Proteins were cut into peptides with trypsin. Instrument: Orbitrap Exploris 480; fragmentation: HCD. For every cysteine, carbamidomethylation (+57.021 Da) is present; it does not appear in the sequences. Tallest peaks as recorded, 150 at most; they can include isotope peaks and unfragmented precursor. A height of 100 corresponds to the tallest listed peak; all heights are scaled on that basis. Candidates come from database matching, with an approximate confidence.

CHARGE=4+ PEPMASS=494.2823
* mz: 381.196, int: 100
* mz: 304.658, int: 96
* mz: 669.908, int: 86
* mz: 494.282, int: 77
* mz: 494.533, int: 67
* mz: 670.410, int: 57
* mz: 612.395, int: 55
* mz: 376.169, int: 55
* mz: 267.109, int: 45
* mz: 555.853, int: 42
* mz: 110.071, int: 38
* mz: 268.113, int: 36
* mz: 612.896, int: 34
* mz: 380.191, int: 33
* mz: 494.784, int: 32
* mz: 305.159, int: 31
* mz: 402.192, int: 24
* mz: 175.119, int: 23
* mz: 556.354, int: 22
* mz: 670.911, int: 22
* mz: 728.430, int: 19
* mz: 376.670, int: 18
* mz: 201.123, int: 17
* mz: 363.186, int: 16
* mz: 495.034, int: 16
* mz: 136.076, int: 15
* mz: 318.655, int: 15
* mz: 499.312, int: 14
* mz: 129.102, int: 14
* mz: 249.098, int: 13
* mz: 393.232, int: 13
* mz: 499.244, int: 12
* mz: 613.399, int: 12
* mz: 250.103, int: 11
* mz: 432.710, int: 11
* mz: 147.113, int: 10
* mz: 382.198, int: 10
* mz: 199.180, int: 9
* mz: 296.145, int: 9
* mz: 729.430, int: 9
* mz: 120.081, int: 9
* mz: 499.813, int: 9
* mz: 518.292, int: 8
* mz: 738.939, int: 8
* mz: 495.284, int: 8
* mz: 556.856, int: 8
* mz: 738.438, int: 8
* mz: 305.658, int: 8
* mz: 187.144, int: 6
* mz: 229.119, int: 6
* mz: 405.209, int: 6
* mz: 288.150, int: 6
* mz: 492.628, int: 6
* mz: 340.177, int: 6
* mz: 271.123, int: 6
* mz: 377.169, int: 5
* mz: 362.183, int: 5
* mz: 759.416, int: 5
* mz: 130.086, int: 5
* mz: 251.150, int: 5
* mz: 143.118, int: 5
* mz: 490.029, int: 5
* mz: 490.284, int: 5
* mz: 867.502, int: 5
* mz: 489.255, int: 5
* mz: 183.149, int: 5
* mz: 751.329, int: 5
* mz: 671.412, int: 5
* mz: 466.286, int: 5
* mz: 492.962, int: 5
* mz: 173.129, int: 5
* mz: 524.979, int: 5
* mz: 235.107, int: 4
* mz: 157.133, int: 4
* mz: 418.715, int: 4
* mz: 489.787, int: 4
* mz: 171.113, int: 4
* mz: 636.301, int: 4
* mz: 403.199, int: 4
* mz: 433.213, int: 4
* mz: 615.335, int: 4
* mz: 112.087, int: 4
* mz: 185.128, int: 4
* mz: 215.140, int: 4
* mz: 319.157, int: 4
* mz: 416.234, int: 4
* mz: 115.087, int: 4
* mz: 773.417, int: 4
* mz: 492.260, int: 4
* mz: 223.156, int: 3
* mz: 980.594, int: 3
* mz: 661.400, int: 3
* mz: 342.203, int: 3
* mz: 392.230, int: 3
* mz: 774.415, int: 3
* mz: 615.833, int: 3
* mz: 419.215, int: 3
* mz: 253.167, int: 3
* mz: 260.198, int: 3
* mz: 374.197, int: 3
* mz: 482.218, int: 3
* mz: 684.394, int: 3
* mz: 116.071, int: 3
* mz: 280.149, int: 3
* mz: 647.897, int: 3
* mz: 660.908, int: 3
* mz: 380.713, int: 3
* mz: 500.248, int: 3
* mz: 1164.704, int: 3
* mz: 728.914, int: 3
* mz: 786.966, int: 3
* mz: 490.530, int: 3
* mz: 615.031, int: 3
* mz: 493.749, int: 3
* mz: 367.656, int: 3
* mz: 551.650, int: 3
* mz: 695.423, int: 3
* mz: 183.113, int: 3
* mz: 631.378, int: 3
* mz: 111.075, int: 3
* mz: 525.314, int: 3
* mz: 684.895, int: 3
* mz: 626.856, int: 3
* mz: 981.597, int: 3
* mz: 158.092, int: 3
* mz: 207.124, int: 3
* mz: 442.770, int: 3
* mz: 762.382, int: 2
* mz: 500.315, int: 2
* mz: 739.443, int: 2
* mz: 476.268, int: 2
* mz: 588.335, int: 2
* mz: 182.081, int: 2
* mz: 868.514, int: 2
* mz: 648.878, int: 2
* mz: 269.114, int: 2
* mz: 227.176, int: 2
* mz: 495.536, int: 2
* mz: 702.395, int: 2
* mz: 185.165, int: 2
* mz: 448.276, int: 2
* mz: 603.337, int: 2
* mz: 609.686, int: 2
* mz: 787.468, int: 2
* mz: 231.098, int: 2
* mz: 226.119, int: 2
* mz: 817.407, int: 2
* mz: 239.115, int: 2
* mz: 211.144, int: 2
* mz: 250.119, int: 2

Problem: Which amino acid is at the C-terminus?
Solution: R = arginine.

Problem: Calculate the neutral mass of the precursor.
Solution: The neutral mass is 1973.100 Da, from (m/z − 1.00728) × 4.

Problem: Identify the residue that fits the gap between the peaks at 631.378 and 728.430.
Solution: The gap is 97.052, which matches proline (P), residue mass 97.053.

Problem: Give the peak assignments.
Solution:
* 175.119 = y1 +R
* 405.209 = y3 +TE
* 518.292 = y4 +I
* 631.378 = y5 +I
* 728.430 = y6 +P
* 442.770 = y7++ +R
* 499.312 = y8++ +I
* 555.853 = y9++ +I
* 612.395 = y10++ +I
* 669.908 = y11++ +D
* 738.438 = y12++ +H
* 492.628 = y12+++
* 786.966 = y13++ +P
* 524.979 = y13+++
* 615.031 = y15+++ +RN
* 288.150 = b2 +MR
* 402.192 = b3 +N
* 499.244 = b4 +P
* 636.301 = b5 +H
* 318.655 = b5++
* 751.329 = b6 +D
* 376.169 = b6++
* 432.710 = b7++ +I
* 489.255 = b8++ +I
* 416.234 = b10+++ +IR
* 728.914 = b12++ +PI
* 158.092 = y1-NH3
* 867.502 = y7-NH3
* 980.594 = y8-NH3
* 660.908 = y11-H2O++
* 661.400 = y11-NH3++
* 271.123 = b2-NH3
* 482.218 = b4-NH3
* 367.656 = b6-NH3++
* 615.335 = b10-NH3++
* 374.197 = a3
* 490.029 = prec-NH3++++
* 494.282 = prec++++
* 183.149 = int PI-CO
* 187.144 = int IT-CO
* 199.180 = int II-CO
* 201.123 = int DI-CO
* 211.144 = int PI
* 215.140 = int IT
* 227.176 = int II
* 229.119 = int DI
* 231.098 = int TE
* 342.203 = int DII
* 110.071 = immonium H
* 112.087 = immonium R-NH3
* 111.075 = immonium H M+1
* 319.157 = b5++ M+1
* 376.670 = b6++ M+1
* 377.169 = b6++ M+2
* 403.199 = b3 M+1
* 433.213 = b7++ M+1
* 490.284 = prec-NH3++++ M+1
* 490.530 = prec-NH3++++ M+2
* 492.962 = y12+++ M+1
* 494.533 = prec++++ M+1
* 494.784 = prec++++ M+2
* 495.034 = prec++++ M+3
* 499.813 = y8++ M+1
* 500.248 = b4 M+1
* 500.315 = y8++ M+2
* 525.314 = y13+++ M+1
* 556.354 = y9++ M+1
* 556.856 = y9++ M+2
* 612.896 = y10++ M+1
* 613.399 = y10++ M+2
* 615.833 = b10-NH3++ M+1
* 670.410 = y11++ M+1
* 670.911 = y11++ M+2
* 671.412 = y11++ M+3
* 729.430 = y6 M+1
* 738.939 = y12++ M+1
* 739.443 = y12++ M+2
* 787.468 = y13++ M+1
* 981.597 = y8-NH3 M+1

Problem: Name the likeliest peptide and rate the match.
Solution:
  MRNPHDIIIRPIITER (prob. 0.99)

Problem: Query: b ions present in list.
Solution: b2, b3, b4, b5, b6, b7, b8, b10 and b12.

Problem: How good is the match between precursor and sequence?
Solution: Error in ppm: +0.4 (calculated m/z 494.2821).

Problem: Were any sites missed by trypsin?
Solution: Missed cleavages: 1; C-terminal to R2.